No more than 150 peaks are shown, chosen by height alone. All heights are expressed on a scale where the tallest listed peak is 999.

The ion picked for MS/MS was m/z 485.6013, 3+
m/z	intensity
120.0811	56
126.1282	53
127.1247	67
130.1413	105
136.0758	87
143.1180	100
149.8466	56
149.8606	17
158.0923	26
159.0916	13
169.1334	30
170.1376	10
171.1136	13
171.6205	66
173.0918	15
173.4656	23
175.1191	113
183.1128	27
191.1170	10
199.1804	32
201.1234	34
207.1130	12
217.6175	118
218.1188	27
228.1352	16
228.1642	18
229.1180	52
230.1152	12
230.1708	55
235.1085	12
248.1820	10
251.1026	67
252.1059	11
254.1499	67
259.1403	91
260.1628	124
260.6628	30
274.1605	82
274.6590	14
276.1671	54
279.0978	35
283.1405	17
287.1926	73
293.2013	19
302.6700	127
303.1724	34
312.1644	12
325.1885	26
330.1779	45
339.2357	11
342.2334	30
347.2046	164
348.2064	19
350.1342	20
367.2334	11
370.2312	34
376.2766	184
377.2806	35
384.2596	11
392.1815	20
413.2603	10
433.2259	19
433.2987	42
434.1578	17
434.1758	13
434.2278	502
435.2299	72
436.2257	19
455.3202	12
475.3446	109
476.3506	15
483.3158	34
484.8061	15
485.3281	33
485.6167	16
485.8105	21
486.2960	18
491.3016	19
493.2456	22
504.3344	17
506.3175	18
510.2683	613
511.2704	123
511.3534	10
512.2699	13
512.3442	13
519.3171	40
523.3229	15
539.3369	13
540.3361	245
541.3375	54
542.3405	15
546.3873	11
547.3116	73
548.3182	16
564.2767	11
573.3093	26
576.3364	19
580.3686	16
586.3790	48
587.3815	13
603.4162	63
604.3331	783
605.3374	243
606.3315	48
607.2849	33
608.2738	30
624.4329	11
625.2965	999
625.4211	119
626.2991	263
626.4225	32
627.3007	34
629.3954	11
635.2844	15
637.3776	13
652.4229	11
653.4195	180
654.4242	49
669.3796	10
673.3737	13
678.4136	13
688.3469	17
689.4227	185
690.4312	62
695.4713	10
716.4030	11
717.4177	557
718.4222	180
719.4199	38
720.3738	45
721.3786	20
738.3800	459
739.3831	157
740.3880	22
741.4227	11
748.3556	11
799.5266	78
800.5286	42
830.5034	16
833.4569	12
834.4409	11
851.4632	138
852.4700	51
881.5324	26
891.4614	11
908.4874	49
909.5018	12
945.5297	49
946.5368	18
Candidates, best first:
#1 (tmt)-GM(ox)LGLIDYATR, probability 99%
Modifications: a TMT 6/10/11-plex tag on the N-terminus and oxidation on M2
Molecular formula: C61[13C]4H108N15[15N]O19S
Monoisotopic mass: 1453.7802 Da
Error: +1.3 ppm
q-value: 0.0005
Protein match: RRM domain-containing protein (CHLRE_01g026450v5, A8HQ72)
Location: 206-216
Observed mass: 1453.782 Da
Stretches of unproven order: none
Identified fragments: 126.13 (tag reporter), 127.12 (tag reporter), 130.14 (tag reporter), 136.08 (imm. Y), 143.12 (int(LG-CO)), 158.09 (y(1)-NH3), 171.11 (int(LG)), 173.09 (int(AT)), 175.12 (y(1)), 201.12 (int(ID-CO)), 207.11 (int(YA-CO)), 229.12 (int(ID)), 230.17 (intact tag), 235.11 (int(YA)), 251.10 (int(DY-CO)), 252.11 (int(DY-CO) M+1), 259.14 (y(2)-NH3), 276.17 (y(2)), 279.10 (int(DY)), 287.19 (b(1)), 330.18 (y(3)-NH3), 347.20 (y(3)), 348.21 (y(3) M+1), 350.13 (int(DYA)), 370.23 (b(2)-CH4SO), 392.18 (int(IDY)), 434.23 (b(2)), 435.23 (b(2) M+1), 483.32 (b(3)-CH4SO), 493.25 (y(4)-NH3), 510.27 (y(4)), 511.27 (y(4) M+1), 512.27 (y(4) M+2), 519.32 (a(3)), 540.34 (b(4)-CH4SO), 541.34 (b(4)-CH4SO M+1), 542.34 (b(4)-CH4SO M+2), 547.31 (b(3)), 548.32 (b(3) M+1), 576.34 (a(4)), 604.33 (b(4)), 605.34 (b(4) M+1), 607.28 (y(5)-H2O), 608.27 (y(5)-NH3), 625.30 (y(5)), 626.30 (y(5) M+1), 627.30 (y(5) M+2), 653.42 (b(5)-CH4SO), 654.42 (b(5)-CH4SO M+1), 689.42 (a(5)), 690.43 (a(5) M+1), 717.42 (b(5)), 718.42 (b(5) M+1), 719.42 (b(5) M+2), 720.37 (y(6)-H2O), 721.38 (y(6)-H2O M+1), 738.38 (y(6)), 739.38 (y(6) M+1), 740.39 (y(6) M+2), 830.50 (b(6)), 833.46 (y(7)-H2O), 834.44 (y(7)-NH3), 851.46 (y(7)), 852.47 (y(7) M+1), 881.53 (b(7)-CH4SO), 891.46 (y(8)-NH3), 908.49 (y(8)), 945.53 (b(7)), 946.54 (b(7) M+1)

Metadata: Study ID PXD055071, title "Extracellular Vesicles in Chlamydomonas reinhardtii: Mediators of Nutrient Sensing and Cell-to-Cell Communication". Sample: Chlamydomonas reinhardtii. The sample: material: extracellular vesicles from culture medium. The proteins underwent trypsin digestion. Peptides were fragmented with HCD and the spectra were recorded on Orbitrap Fusion.